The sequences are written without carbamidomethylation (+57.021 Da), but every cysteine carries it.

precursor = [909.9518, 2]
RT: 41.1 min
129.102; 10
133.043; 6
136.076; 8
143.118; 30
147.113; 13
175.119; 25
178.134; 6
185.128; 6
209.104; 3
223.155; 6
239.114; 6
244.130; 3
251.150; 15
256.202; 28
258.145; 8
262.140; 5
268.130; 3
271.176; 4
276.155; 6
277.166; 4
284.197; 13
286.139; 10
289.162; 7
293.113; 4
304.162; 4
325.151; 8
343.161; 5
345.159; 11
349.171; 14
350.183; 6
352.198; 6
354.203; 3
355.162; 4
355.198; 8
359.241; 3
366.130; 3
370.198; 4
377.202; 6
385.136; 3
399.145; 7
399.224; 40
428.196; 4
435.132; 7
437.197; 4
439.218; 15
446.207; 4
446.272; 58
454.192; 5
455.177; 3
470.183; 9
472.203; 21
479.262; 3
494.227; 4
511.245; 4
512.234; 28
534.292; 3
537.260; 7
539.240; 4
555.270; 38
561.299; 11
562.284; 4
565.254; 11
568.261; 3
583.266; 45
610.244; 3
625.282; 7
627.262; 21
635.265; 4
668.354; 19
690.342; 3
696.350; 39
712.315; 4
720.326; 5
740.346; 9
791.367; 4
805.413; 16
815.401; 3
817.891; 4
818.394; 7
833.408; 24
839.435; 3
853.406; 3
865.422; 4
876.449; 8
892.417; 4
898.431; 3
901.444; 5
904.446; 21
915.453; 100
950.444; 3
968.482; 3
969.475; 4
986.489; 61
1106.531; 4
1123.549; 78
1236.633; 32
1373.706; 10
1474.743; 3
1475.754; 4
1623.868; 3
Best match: IACTHLHAPQEDSAIR
ID confidence: 99%
PTMs: only the fixed ones
Monoisotopic mass: 1817.8843 Da
Matched intensity: 61%
Protein match: Sphingomyelin phosphodiesterase 3 (SMPD3, Q9NY59)
Position in protein: 457-472
Taxon: Homo sapiens
Explained peaks: Imm-C(cam) = 133.043 | y(1) = 175.119 | b(2) = 185.128 | int. HA = 209.104 | int. HL-CO = 223.155 | int. TH = 239.114 | int. HL = 251.150 | y(2)-NH3 = 271.176 | b(3) = 345.159 | int. THL = 352.198 | int. PQE = 355.162 | y(3) = 359.241 | int. CTH = 399.145 | b(4)-H2O = 428.196 | b(4) = 446.207 | y(4) = 446.272 | int. ACTH = 470.183 | a(5) = 555.270 | y(5) = 561.299 | y(10)^2 = 562.284 | b(5)-H2O = 565.254 | b(5) = 583.266 | a(6) = 668.354 | y(6) = 690.342 | b(6) = 696.350 | a(7) = 805.413 | b(7)-H2O = 815.401 | y(14)^2 = 817.891 | y(7) = 818.394 | b(7) = 833.408 | y(15)^2 = 853.406 | a(8) = 876.449 | y(8)-NH3 = 898.431 | precursor-NH3^2 = 901.444 | b(8) = 904.446 | y(8) = 915.453 | y(9)-H2O = 968.482 | y(9) = 986.489 | y(10)-NH3 = 1106.531 | y(10) = 1123.549 | y(11) = 1236.633 | y(13) = 1474.743 | y(13) isotope = 1475.754

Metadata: Sampled organism(s): Homo sapiens. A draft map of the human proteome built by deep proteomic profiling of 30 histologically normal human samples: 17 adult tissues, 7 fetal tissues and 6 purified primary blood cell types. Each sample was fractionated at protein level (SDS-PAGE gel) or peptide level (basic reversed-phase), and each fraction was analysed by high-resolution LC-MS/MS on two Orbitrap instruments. The fragments were produced by HCD.